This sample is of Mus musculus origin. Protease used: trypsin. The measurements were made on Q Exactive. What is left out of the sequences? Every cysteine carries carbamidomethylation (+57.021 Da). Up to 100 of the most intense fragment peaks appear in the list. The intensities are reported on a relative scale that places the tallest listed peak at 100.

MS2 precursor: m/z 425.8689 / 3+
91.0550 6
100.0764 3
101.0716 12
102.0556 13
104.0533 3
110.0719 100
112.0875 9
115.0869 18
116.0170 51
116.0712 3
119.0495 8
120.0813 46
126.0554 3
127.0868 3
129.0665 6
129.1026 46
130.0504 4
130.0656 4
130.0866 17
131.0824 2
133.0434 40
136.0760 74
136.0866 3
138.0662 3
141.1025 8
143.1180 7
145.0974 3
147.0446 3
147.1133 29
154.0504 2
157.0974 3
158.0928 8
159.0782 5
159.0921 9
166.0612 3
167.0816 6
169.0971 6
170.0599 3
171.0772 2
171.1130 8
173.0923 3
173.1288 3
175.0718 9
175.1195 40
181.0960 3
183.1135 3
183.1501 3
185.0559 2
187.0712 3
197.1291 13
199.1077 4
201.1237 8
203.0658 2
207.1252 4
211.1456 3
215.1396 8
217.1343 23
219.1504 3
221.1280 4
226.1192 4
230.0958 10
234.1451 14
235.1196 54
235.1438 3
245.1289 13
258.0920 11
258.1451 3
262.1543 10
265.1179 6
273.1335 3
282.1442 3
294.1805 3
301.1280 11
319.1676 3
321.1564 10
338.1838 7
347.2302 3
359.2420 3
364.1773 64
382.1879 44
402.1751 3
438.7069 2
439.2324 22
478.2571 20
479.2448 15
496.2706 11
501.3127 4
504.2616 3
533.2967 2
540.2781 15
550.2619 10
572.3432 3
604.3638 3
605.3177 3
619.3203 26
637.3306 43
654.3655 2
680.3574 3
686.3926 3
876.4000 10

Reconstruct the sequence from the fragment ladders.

Precursor at m/z 425.8689 and 3+, hence neutral mass 1274.585 Da.

y series read C-terminus first; origin at water plus a proton (19.018):
y1 175.1195: +156.1017 = R
y2 338.1838: +163.0643 = Y
y3 439.2324: +101.0486 = T
y4 540.2781: +101.0457 = T
y5 637.3306: +97.0525 = P
Mass difference, last y ion to MH+: 638.26 = a stretch that the mass alone does not identify

b ions read from the N-terminal end; the starting point is a proton (1.007):
b2 235.1196: +234.1123 = a gap (could be A + Y, or F + S, or H + P, in either order)
b3 382.1879: +147.0683 = F
b4 479.2448: +97.0569 = P

b 479.2448 plus y 637.3306 differs from the neutral mass plus two protons by 160.02 = C(+57.02)

Reading, N- to C-terminus: <gap 234.1123>FPCPTTYR (unresolved stretches are given as masses).

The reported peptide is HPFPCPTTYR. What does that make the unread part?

The gap of 234.1123 is HP, calculated 234.112.
The peptide's calculated mass is 1274.587 Da.

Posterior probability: 0.99
Peak annotations:
imm(H) 110.0719
imm(R-NH3) 112.0875
imm(F) 120.0813
imm(C(cam)) 133.0434
imm(Y) 136.0760
y1-NH3+ 158.0928
int. PT-CO 171.1130
y1+ 175.1195
int. PT-H2O 181.0960
int. PT 199.1077
a2+ 207.1252
int. PF-CO 217.1343
int. PC-CO 230.0958
b2+ 235.1196
int. PF 245.1289
int. PC 258.0920
int. TY 265.1179
y5++ 319.1676
y2-NH3+ 321.1564
y2+ 338.1838
b3-H2O+ 364.1773
b3+ 382.1879
y7-H2O++ 438.7069
y3+ 439.2324
b4+ 479.2448
y4+ 540.2781
y5-H2O+ 619.3203
y5+ 637.3306
y7-H2O+ 876.4000